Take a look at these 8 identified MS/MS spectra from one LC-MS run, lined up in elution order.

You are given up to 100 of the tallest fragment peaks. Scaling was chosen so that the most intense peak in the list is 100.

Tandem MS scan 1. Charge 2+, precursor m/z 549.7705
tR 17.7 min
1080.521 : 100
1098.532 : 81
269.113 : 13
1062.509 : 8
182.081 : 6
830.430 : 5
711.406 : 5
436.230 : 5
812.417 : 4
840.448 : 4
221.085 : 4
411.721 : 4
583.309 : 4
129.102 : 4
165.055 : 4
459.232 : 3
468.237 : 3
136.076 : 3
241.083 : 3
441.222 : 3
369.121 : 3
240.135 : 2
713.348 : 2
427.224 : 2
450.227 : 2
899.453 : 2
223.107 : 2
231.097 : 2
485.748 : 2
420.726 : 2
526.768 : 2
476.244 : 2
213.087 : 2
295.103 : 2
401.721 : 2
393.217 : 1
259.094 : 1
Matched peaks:
182.081 y1+ +Y
269.113 y2+ +S
583.309 y5+ +KSV
711.406 y6+ +K
840.448 y7+ +E
420.726 y7++
259.094 b2+ +EE
830.430 b7+
459.232 b8++ +S
411.721 y7-H2O++
476.244 y8-H2O++
241.083 b2-H2O+
713.348 b6-H2O+
812.417 b7-H2O+
899.453 b8-H2O+
450.227 b8-H2O++
231.097 a2+
1098.532 p+
136.076 imm Y
Leading candidate: EEEKKSVSY
Match probability: 0.99
Calculated monoisotopic mass: 1097.5241 Da
Protein: Alpha-mannosidase 2 (MAN2A1, Q16706)
Precursor neutral mass: 1097.526 Da

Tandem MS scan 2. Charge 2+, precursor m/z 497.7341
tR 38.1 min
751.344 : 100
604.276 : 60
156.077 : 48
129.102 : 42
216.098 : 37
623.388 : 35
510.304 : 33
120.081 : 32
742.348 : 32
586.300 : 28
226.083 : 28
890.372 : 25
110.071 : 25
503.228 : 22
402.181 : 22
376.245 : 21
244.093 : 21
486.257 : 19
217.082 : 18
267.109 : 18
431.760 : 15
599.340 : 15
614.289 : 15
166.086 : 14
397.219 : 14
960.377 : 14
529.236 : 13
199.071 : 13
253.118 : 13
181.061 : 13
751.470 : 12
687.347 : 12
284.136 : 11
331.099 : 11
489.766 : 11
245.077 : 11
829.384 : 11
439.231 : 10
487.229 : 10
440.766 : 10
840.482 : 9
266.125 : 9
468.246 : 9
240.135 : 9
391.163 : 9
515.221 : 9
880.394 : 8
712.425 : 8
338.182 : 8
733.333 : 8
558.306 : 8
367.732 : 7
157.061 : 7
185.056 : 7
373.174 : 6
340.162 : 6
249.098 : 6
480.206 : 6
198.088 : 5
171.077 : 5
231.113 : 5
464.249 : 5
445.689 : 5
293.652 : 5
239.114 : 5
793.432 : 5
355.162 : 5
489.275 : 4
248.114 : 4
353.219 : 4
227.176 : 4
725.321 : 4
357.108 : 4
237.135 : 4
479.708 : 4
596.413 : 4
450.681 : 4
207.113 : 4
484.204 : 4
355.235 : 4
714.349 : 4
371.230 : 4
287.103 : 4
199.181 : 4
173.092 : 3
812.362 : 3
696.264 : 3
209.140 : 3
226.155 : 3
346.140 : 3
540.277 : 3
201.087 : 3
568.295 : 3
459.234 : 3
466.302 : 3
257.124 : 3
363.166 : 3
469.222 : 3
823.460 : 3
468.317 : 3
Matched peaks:
166.086 y1+ +F
253.118 y2+ +S
245.077 b2+ +DE
515.221 b4+ +RN
614.289 b5+ +V
742.348 b6+ +Q
829.384 b7+ +S
363.166 y3-H2O+
725.321 b6-NH3+
812.362 b7-NH3+
217.082 a2+
487.229 a4+
714.349 a6+
120.081 imm F
Leading candidate: DERNVQSF
Match probability: 0.90
Calculated monoisotopic mass: 993.4516 Da
Protein: SUN domain-containing ossification factor (SUCO, Q9UBS9)
Precursor neutral mass: 993.454 Da
Apparently also in the isolation window: DEKILIQH, charge 2, m/z 498.28; its peaks: y1+ 156.077, y2+ 284.136, b3+ 373.174, y3+ 397.219, b4+ 486.257, y4+ 510.304, b5+ 599.340, y5+ 623.388, b6+ 712.425, b7+ 840.482

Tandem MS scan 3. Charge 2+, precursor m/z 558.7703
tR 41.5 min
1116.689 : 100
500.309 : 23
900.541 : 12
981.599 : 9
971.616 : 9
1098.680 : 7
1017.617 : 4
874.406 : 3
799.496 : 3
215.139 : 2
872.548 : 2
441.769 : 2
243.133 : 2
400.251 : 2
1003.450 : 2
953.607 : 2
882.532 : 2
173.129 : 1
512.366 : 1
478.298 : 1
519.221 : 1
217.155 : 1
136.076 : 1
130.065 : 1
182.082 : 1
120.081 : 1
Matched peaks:
182.082 y1+ +Y
519.221 y4+ +HEA
874.406 y7+ +NQI
1003.450 y8+ +E
243.133 b2+ +IE
215.139 a2+
136.076 imm Y
Leading candidate: IENQIHEAY
Match probability: 0.90
Calculated monoisotopic mass: 1115.5247 Da
Protein: 2-oxoglutarate receptor 1 (OXGR1, Q96P68)
Precursor neutral mass: 1115.526 Da

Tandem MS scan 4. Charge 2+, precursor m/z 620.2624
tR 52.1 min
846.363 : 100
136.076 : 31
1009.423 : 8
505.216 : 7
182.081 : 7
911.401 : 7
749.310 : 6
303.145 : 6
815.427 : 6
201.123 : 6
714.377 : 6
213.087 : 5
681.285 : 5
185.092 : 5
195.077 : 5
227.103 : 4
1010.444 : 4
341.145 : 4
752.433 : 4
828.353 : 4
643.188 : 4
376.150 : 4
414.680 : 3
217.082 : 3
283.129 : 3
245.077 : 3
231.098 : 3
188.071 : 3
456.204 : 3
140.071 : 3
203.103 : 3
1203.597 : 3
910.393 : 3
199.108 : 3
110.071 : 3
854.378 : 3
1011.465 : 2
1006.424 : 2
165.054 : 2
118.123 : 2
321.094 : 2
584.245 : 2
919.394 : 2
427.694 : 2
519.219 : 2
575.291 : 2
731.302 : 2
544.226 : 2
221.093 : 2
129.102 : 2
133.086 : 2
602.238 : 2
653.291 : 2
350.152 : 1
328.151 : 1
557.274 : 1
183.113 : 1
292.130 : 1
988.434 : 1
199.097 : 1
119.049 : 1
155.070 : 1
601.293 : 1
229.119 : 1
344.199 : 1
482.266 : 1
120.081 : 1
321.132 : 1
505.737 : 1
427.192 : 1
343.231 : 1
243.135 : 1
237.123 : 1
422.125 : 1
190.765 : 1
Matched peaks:
303.145 y2+ +HF
519.219 y4+ +SE
749.310 y6+ +ET
846.363 y7+ +P
1009.423 y8+ +Y
505.216 y8++
231.098 b2+ +ET
731.302 y6-H2O+
828.353 y7-H2O+
414.680 y7-H2O++
213.087 b2-H2O+
376.150 b3-H2O+
203.103 a2+
199.108 PE-CO internal
217.082 SE internal
227.103 PE internal
328.151 PET internal
544.226 PETSE internal
681.285 PETSEH internal
110.071 imm H
120.081 imm F
136.076 imm Y
Leading candidate: ETYPETSEHF
Match probability: 0.99
Calculated monoisotopic mass: 1238.5091 Da
Protein: Versican core protein (VCAN, P13611)
Precursor neutral mass: 1238.510 Da

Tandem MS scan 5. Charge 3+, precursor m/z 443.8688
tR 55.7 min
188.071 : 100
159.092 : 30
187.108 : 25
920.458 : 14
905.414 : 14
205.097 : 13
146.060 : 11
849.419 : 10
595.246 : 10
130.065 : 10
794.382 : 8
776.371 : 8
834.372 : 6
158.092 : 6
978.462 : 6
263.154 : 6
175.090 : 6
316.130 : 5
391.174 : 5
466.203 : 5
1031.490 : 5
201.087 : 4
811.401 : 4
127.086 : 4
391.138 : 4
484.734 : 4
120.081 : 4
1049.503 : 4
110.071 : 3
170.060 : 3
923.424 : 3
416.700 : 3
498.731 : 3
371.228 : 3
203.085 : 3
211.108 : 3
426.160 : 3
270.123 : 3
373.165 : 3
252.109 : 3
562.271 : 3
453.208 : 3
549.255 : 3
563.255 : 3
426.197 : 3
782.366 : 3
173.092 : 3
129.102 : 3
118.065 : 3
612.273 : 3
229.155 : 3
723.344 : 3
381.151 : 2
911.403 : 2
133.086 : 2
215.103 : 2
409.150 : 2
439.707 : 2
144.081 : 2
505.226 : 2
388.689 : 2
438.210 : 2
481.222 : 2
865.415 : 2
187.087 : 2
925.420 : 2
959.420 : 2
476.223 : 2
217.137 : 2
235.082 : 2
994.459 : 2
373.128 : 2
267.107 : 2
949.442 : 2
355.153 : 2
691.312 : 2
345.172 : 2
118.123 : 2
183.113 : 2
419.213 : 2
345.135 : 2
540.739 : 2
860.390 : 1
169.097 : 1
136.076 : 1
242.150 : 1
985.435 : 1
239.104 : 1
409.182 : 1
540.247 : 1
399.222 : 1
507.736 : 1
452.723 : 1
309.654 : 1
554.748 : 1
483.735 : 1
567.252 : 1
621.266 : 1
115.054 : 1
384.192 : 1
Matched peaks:
205.097 y1+ +W
215.103 b2+ +DV
466.203 b4+ +NH
595.246 b5+ +E
723.344 b6+ +K
794.382 b7+ +A
925.420 b8+ +M
498.731 b9++ +A
563.255 b10++ +E
187.087 y1-H2O+
316.130 y2-H2O+
549.255 y9-H2O++
776.371 b7-H2O+
388.689 b7-H2O++
978.462 b9-H2O+
554.748 b10-NH3++
187.108 a2+
438.210 a4+
567.252 a5+
381.151 NHE internal
110.071 imm H
159.092 imm W
Leading candidate: DVNHEKAMAEW
Match probability: 0.99
Calculated monoisotopic mass: 1328.5819 Da
Protein: Splicing regulator SDE2 (SDE2, Q6IQ49)
Precursor neutral mass: 1328.585 Da

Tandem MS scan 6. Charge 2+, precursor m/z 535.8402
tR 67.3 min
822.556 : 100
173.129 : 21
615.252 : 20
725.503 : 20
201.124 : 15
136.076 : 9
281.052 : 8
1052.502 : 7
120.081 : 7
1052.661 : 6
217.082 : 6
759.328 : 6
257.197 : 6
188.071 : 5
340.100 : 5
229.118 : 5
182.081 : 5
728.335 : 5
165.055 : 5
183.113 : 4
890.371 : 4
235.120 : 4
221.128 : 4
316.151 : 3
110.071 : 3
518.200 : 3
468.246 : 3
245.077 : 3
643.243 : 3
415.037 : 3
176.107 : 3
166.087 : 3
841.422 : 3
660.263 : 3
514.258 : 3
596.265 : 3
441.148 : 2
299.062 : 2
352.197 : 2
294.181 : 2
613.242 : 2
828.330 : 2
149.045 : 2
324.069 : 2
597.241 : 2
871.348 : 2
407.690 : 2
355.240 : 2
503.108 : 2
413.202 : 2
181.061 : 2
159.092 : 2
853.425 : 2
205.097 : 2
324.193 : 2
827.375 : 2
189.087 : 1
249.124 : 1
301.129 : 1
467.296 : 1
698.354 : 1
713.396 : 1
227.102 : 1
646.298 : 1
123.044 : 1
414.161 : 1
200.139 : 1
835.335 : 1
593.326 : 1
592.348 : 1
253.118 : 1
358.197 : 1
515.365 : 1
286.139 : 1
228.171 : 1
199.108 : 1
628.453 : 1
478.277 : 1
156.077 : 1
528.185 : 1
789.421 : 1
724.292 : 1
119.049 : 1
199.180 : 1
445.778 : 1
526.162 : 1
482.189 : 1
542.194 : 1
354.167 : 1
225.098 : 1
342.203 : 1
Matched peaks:
515.365 y4+
628.453 y5+ +I
725.503 y6+ +P
822.556 y7+ +P
249.124 b2+ +FT
221.128 a2+
120.081 imm F
Leading candidate: FTPPIVKRL
Match probability: 0.90
Calculated monoisotopic mass: 1069.6648 Da
Protein: Mothers against decapentaplegic homolog 3 (SMAD3, P84022)
Precursor neutral mass: 1069.666 Da

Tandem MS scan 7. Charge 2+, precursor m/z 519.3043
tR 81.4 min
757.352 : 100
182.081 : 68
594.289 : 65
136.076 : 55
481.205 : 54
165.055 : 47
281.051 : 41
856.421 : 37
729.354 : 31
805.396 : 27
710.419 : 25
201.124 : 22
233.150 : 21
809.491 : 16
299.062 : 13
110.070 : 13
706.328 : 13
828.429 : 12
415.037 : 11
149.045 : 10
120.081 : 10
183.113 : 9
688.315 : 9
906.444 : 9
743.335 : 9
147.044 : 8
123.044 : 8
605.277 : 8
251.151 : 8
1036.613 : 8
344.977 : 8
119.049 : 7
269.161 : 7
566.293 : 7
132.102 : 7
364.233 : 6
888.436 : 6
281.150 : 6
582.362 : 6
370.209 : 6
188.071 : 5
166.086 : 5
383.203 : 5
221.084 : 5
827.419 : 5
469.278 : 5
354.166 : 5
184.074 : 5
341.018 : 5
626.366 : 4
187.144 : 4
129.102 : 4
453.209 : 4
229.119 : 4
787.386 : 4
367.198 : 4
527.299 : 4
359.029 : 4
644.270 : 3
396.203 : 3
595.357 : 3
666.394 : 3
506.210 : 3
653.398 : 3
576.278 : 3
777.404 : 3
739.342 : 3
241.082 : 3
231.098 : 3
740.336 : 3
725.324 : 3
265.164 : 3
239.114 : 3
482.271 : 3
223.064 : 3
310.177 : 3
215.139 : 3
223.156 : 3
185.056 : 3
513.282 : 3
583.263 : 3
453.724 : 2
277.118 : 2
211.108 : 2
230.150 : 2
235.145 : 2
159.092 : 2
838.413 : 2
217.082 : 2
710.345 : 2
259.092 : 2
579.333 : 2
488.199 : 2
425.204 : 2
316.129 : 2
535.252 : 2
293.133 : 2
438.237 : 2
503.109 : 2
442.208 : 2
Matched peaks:
132.102 y1+ +I
269.161 y2+ +H
370.209 y3+ +T
469.278 y4+ +V
582.362 y5+ +L
653.398 y6+ +A
710.419 y7+ +G
809.491 y8+ +V
229.119 b2+ +EV
251.151 y2-H2O+
211.108 b2-H2O+
310.177 b3-H2O+
367.198 b4-H2O+
438.237 b5-H2O+
201.124 a2+
110.070 imm H
Leading candidate: EVVGALVTHI
Match probability: 0.90
Calculated monoisotopic mass: 1036.5917 Da
Protein: Fanconi anemia group D2 protein (FANCD2, Q9BXW9)
Precursor neutral mass: 1036.594 Da

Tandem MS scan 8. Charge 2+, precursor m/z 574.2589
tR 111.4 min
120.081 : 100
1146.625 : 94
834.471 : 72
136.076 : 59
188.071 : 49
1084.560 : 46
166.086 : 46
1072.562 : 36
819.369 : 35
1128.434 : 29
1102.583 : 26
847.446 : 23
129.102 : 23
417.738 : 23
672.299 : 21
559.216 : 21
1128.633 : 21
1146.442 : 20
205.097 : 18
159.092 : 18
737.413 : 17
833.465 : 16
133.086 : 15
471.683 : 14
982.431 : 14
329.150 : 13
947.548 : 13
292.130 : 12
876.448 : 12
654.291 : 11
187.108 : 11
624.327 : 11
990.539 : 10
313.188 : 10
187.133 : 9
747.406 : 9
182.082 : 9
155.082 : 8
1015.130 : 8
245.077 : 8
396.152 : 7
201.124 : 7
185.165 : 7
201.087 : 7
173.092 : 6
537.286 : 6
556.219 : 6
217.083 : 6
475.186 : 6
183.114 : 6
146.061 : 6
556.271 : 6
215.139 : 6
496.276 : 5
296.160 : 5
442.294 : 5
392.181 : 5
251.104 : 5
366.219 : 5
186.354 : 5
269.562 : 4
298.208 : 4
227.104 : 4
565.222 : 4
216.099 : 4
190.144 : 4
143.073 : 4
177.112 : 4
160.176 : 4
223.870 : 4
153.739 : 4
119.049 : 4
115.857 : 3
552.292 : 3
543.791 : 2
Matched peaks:
166.086 y1+ +F
329.150 y2+ +Y
396.152 b3+ +EEH
559.216 b4+ +Y
672.299 b5+ +I
819.369 b6+ +F
982.431 b7+ +Y
654.291 b5-H2O+
120.081 imm F
136.076 imm Y
Leading candidate: EEHYIFYF
Match probability: 0.98
Calculated monoisotopic mass: 1146.5022 Da
Protein: Ras GTPase-activating protein 1 (RASA1, P20936)
Precursor neutral mass: 1146.503 Da

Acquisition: Sample from Homo sapiens. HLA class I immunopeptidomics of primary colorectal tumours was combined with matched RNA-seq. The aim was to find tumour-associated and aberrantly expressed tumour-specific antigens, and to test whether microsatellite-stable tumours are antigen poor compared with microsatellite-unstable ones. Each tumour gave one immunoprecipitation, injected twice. The sample: material: primary tumor tissue (large intestine); clinical group: colorectal adenocarcinoma; extract: HLA class I peptides (W6/32 immunoprecipitation). Protease treatment was omitted before the peptides were measured. Instrument used: Orbitrap Ascend.